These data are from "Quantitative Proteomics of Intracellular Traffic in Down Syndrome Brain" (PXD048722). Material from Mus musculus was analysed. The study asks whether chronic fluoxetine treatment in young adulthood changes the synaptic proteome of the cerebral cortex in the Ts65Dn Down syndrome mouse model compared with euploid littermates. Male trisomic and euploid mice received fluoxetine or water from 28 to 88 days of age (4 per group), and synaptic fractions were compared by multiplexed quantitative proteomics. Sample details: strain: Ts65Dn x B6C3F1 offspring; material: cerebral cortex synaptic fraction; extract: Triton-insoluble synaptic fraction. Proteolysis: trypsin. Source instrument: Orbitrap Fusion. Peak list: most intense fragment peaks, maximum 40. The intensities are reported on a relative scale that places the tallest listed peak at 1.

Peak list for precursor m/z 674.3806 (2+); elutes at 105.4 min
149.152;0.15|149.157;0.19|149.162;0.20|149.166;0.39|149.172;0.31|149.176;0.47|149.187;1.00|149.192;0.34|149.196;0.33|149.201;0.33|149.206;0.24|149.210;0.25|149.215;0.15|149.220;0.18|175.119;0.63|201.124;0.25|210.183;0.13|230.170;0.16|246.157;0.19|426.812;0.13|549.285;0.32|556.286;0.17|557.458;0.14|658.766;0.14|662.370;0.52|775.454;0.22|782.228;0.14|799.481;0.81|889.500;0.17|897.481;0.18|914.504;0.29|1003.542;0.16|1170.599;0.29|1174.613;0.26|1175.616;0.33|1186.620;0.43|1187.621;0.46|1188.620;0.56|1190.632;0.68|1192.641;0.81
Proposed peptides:
- (tmtpro)-EDLLNNVAR (secure)
Formula: C51[13C]7H99N15[15N]2O19
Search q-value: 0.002
Protein: 4-aminobutyrate aminotransferase, mitochondrial (Abat, P61922)
Residues: 402-410
Measured neutral mass: 1346.747 Da
Fragment annotation: 175.119 [y1], 246.157 [y2], 799.481 [y7], 914.504 [y8], 549.285 [b2], 662.370 [b3], 775.454 [b4], 889.500 [b5], 1003.542 [b6], 556.286 [y5-NH3], 897.481 [y8-NH3]